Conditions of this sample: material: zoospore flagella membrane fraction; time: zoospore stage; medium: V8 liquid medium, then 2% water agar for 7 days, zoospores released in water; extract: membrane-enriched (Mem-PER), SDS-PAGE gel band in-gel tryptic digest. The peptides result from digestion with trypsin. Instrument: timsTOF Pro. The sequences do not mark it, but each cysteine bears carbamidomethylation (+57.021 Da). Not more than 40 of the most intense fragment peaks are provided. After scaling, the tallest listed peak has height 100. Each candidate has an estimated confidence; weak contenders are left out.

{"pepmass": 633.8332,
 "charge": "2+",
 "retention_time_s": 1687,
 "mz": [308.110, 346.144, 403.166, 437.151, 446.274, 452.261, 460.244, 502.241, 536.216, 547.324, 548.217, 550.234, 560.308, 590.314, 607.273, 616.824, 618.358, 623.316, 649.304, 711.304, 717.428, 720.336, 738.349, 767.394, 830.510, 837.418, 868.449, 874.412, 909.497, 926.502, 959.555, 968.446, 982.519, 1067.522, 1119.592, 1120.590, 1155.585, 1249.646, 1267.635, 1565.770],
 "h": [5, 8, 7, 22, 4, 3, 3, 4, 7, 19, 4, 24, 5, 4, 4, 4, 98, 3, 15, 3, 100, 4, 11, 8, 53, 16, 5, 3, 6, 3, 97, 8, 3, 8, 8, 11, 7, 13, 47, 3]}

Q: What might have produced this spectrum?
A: FCELVATAISR - high

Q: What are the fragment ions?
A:
- 308.110: b2
- 403.166: int. CEL
- 437.151: b3
- 446.274: y4
- 547.324: y5
- 550.234: b4
- 618.358: y6
- 649.304: b5
- 717.428: y7
- 720.336: b6
- 830.510: y8
- 874.412: b8-H2O
- 959.555: y9
- 1119.592: y10

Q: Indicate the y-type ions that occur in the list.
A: y4, y5, y6, y7, y8, y9 and y10.